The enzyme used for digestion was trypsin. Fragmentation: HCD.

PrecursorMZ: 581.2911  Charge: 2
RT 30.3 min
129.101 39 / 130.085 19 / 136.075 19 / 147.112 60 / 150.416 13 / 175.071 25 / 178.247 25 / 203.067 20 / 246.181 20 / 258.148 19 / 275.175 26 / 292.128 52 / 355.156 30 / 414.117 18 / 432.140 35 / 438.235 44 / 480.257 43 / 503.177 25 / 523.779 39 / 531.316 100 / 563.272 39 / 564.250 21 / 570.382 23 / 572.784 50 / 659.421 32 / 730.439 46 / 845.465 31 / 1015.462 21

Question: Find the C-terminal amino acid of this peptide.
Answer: It is lysine (K).

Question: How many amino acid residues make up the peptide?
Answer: Residues: 11.

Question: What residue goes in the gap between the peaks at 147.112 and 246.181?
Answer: Gap 99.069: valine (V), residue mass 99.068.

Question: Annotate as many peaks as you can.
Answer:
m/z 129.101: y1-H2O+
m/z 130.085: y1-NH3+
m/z 147.112: y1+
m/z 175.071: a2+
m/z 203.067: b2+
m/z 246.181: y2+
m/z 414.117: b4-H2O+
m/z 432.140: b4+
m/z 480.257: y9++
m/z 503.177: b5+
m/z 523.779: y10++
m/z 531.316: y5+
m/z 572.784: precursor-NH3++
m/z 659.421: y6+
m/z 730.439: y7+
m/z 845.465: y8+
m/z 1015.462: b10+

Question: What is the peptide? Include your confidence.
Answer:
  DSNDAKPSTVK (very strong)

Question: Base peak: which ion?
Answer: Ion: y5+. m/z: 531.316. Corresponds to the last 5 residues (PSTVK), charge 1+.

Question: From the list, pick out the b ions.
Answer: b2, b4, b5 and b10.